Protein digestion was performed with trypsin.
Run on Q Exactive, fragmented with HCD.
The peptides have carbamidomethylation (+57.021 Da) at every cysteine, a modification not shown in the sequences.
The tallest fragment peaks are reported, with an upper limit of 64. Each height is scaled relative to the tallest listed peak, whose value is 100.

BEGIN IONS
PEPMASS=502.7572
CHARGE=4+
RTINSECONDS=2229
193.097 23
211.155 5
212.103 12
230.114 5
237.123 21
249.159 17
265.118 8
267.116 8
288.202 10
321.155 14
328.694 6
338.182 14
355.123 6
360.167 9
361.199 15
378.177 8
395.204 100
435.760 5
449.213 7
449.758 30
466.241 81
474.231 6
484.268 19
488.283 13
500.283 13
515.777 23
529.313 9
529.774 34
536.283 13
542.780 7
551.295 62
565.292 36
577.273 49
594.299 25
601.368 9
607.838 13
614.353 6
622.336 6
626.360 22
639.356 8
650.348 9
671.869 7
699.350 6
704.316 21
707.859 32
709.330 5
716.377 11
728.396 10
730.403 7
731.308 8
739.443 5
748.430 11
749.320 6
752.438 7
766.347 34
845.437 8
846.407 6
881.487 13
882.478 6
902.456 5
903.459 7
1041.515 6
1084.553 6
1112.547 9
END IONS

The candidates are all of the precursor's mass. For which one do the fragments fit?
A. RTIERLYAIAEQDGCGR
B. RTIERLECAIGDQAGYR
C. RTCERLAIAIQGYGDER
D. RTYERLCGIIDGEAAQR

Answer: B
b and y ions with a match: 2 for A, 13 for B, 1 for C and 0 for D.

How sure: confident
Annotated peaks: {"321.155": "y_2-NH3+", "328.694": "b_5++", "338.182": "y_2+", "378.177": "y_3-NH3+", "395.204": "y_3+", "449.213": "y_4-NH3+", "449.758": "b_7++", "466.241": "y_4+", "500.283": "b_4+", "529.774": "b_8++", "565.292": "b_9++", "577.273": "y_5-NH3+", "594.299": "y_5+", "639.356": "b_5-NH3+", "650.348": "b_11++", "699.350": "b_12-NH3++", "707.859": "b_12++", "709.330": "y_6+", "749.320": "y_7-NH3+", "752.438": "b_6-NH3+", "766.347": "y_7+", "881.487": "b_7-NH3+", "1041.515": "b_8-NH3+", "1112.547": "b_9-NH3+"}